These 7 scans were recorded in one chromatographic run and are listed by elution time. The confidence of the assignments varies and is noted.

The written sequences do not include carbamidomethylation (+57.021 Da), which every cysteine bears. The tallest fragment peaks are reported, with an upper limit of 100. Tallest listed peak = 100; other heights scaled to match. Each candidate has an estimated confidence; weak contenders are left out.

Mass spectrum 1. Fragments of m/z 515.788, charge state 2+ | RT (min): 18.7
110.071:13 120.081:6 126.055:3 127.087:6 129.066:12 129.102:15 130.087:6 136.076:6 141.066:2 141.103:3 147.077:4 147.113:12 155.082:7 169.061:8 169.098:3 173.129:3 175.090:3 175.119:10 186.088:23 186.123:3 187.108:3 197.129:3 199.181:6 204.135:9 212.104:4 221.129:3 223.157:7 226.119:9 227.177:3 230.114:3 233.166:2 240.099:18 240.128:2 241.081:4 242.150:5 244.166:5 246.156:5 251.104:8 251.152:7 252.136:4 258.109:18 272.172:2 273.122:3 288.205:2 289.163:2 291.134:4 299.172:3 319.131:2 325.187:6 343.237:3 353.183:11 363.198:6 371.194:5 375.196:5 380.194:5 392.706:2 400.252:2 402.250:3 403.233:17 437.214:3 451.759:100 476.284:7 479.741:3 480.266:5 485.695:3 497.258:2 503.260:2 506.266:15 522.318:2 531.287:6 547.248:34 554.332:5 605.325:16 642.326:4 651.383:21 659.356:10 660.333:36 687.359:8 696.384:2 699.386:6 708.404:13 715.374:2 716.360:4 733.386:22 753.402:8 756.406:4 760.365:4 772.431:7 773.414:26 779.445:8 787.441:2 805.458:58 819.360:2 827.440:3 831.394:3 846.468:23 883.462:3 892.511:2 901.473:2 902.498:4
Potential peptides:
#1 AGPPGPPGPVGK (confidence 99%)
PTMs: none | Formula: C47H75N13O13 | Monoisotopic mass: 1029.5607 Da | Bond coverage: 9 of 11 | Taxon: Mus musculus | Termini: one end was not made by the enzyme
Ion assignments:
147.11  y1
204.14  y2
400.25  y4
554.33  y6
651.38  y7
708.40  y8
805.46  y9
403.23  y9++
451.76  y10++
480.27  y11++
129.07  b2
226.12  b3
380.19  b5
827.44  b10
129.10  y1-H2O
130.09  y1-NH3
186.12  y2-H2O
187.11  y2-NH3
252.14  internal GPP
503.26  internal PPGPPG

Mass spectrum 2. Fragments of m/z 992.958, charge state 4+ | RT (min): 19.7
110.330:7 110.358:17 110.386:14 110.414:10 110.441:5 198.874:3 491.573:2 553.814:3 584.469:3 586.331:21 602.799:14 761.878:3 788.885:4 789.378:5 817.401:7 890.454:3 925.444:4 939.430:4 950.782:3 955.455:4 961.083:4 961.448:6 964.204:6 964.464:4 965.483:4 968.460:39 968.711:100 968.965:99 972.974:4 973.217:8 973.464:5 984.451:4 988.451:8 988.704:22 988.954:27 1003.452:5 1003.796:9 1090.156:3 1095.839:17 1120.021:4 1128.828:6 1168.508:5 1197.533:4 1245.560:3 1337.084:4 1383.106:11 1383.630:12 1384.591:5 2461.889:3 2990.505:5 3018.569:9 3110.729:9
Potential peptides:
#1 NRPGLSYHYAHSHLAEEEGEDKEDSRPPT[+79.9663]PVSQR (confidence 85%)
#2 another sequence or form (confidence 15%)
PTMs: phosphorylation on T29 | Formula: C165H251N52O61P | Monoisotopic mass: 3967.7875 Da | Bond coverage: 9 of 33 | Taxon: Mus musculus
Ion assignments:
586.33  y5
961.45  y8
602.80  y10++
788.89  y13++
939.43  y16++
1168.51  y20++
1337.08  y23++
961.08  y25+++
1383.63  b12
817.40  b14++
1383.11  b24++
1003.45  b26+++
553.81  y10-H3PO4++
972.97  b17-H2O++
973.46  b17-NH3++
968.46  prec-H3PO4++++
988.45  prec-H2O++++
988.70  prec-NH3++++
968.71  prec-H3PO4++++ 13C
968.97  prec-H3PO4++++ 13C2
988.95  prec-NH3++++ 13C

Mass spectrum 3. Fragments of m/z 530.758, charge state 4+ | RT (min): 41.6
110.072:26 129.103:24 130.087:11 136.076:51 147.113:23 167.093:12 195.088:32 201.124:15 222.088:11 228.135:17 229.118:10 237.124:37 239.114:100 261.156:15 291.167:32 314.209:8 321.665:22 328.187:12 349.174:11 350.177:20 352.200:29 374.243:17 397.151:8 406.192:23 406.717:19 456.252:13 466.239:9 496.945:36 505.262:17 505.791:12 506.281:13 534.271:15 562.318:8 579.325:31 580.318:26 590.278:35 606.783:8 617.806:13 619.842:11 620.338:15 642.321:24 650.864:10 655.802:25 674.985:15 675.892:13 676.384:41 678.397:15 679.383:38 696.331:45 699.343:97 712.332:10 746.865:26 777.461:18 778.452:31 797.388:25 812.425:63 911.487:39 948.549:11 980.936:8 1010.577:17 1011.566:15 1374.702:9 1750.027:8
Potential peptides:
#1 VYGHNVISHN[+0.9840]GMIYCLGGK (confidence 65%)
#2 VYGHN[+0.9840]VISHNGMIYCLGGK (confidence 20%)
#3 another sequence or form (confidence 15%)
These differ only in where the modification sits.
Taxon: Mus musculus
Ion assignments under the best match:
147.11  y1
261.16  y3
374.24  y4
534.27  y5
349.17  y6++
229.12  b4++
590.28  b11++
655.80  b12++
712.33  b13++
129.10  y1-H2O
130.09  y1-NH3
110.07  H immonium
136.08  Y immonium

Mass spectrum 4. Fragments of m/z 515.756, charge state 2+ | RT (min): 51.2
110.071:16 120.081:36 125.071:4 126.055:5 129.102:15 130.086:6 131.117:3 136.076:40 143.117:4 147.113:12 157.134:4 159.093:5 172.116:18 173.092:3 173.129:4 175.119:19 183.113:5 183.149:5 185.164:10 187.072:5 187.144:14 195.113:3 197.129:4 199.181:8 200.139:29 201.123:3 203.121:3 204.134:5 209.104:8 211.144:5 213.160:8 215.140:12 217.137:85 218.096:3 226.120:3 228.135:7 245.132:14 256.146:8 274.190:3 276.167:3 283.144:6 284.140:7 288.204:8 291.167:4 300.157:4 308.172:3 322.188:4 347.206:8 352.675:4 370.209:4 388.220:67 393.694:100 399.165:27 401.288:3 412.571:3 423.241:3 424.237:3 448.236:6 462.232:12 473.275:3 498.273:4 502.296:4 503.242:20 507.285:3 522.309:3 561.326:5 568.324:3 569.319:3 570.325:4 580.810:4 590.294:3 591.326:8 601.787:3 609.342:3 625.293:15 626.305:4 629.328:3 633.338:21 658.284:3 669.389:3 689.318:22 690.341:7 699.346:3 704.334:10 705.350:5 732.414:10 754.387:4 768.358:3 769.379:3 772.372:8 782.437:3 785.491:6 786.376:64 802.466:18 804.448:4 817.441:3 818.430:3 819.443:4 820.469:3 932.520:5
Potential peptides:
#1 MLPWDPSGK (confidence 99%)
PTMs: none | Formula: C47H71N11O13S | Monoisotopic mass: 1029.4954 Da | Bond coverage: 6 of 8 | Taxon: Mus musculus | Termini: one end was not made by the enzyme
Ion assignments:
147.11  y1
204.13  y2
291.17  y3
388.22  y4
503.24  y5
786.38  y7
393.69  y7++
245.13  b2
129.10  y1-H2O
130.09  y1-NH3
370.21  y4-H2O
217.14  a2
399.17  internal PWD
159.09  W immonium

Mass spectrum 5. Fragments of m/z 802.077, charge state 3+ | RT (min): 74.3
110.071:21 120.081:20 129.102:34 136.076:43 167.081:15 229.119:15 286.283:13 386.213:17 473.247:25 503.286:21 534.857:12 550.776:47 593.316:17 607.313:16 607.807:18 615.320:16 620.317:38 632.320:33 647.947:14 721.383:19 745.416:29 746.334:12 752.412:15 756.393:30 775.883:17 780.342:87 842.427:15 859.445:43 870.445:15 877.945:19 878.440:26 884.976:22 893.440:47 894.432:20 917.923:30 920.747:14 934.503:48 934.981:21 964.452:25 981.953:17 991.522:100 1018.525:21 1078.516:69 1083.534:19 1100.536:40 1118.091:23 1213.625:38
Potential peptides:
#1 KHLYTLDGGDIINALCFSPNR (confidence 90%)
PTMs: only the fixed ones | Formula: C106H166N30O32S | Monoisotopic mass: 2403.2005 Da | Bond coverage: 9 of 20 | Taxon: Mus musculus | Termini: one end was not made by the enzyme
Ion assignments:
386.21  y3
473.25  y4
620.32  y5
780.34  y6
893.44  y7
964.45  y8
1078.52  y9
1100.54  b10
550.78  b10++
1213.63  b11
607.31  b11++
756.39  b14++
229.12  internal LD
110.07  H immonium
120.08  F immonium
136.08  Y immonium

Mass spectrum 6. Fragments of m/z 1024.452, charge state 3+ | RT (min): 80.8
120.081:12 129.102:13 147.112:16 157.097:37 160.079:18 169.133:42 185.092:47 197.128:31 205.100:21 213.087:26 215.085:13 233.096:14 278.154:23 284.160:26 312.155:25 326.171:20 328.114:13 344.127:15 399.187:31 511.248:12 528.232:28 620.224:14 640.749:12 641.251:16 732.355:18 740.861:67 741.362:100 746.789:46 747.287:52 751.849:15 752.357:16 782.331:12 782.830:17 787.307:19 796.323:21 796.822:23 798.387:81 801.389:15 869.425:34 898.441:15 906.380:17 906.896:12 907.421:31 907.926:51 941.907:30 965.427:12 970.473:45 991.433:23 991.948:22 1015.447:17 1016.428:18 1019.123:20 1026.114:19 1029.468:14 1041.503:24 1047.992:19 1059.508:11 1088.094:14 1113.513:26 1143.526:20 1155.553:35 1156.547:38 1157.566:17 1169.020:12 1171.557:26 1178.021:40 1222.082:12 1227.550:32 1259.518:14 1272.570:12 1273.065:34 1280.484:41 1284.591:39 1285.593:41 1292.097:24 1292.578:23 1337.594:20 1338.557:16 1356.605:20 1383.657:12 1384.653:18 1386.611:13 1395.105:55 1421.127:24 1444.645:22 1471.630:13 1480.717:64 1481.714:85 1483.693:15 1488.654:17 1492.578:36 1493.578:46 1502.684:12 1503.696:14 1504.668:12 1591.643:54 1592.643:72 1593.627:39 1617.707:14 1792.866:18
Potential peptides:
#1 SPVDESGDEVQDPDVPVENATAPFFEMK + a sodium ion in place of a proton (+21.982 Da) (site open) (confidence 90%)
Ion assignments:
147.11  y1
278.15  y2
798.39  y6
869.43  y7
970.47  y8
1041.50  y9
1155.55  y10
1284.59  y11
1383.66  y12
1480.72  y13
740.86  y13++
1272.57  y23++
185.09  b2
284.16  b3
399.19  b4
528.23  b5
787.31  b8
1280.48  b12
1492.58  b14
1591.64  b15
129.10  y1-H2O
732.36  y13-NH3++
157.10  a2
312.16  internal PVD
326.17  internal PVE
328.11  internal DPD
511.25  internal PVENA
120.08  F immonium
741.36  y13++ 13C
1273.07  y23++ 13C
1285.59  y11 13C
1384.65  y12 13C
1481.71  y13 13C
1493.58  b14 13C
1592.64  b15 13C

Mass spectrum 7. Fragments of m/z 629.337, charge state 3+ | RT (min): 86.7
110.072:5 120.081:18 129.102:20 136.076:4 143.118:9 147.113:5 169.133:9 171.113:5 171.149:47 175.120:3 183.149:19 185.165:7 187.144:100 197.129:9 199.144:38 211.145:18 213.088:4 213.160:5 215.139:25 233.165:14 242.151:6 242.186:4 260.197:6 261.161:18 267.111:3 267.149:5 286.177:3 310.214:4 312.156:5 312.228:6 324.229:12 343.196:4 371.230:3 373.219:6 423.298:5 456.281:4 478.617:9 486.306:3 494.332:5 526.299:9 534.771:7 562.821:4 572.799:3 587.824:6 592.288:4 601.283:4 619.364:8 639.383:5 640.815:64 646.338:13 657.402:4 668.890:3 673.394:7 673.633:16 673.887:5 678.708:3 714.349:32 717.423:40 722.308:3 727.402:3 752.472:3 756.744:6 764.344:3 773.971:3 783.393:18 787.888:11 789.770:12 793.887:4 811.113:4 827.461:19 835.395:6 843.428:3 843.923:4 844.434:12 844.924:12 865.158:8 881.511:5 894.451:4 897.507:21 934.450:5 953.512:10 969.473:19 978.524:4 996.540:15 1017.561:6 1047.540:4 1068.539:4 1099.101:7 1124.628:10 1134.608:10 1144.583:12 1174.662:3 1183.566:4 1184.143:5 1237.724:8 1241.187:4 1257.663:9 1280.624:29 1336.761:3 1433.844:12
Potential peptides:
#1 VVLFFPDVWHCLPTR (confidence 90%)
PTMs: only the fixed ones | Formula: C91H132N22O20S | Monoisotopic mass: 1884.9709 Da | Bond coverage: 12 of 14 | Taxon: Mus musculus | Termini: one end was not made by the enzyme
Ion assignments:
175.12  y1
373.22  y3
486.31  y4
646.34  y5
783.39  y6
969.47  y7
1068.54  y8
534.77  y8++
1183.57  y9
592.29  y9++
1280.62  y10
640.82  y10++
714.35  y11++
787.89  y12++
844.43  y13++
199.14  b2
312.23  b3
171.15  a2
312.16  internal PDV
110.07  H immonium
120.08  F immonium

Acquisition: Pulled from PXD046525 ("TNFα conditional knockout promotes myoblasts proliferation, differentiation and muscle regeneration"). Organism: Mus musculus. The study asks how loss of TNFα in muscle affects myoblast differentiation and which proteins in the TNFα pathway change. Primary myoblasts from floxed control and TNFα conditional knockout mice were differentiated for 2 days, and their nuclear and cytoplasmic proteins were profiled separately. The sample: material: primary myoblasts; genotype: floxed control (Tnf flox); time: 2 days differentiation; extract: nuclear protein fraction. Enzymatic digestion was performed using trypsin. These are HCD spectra acquired on Orbitrap Exploris 480.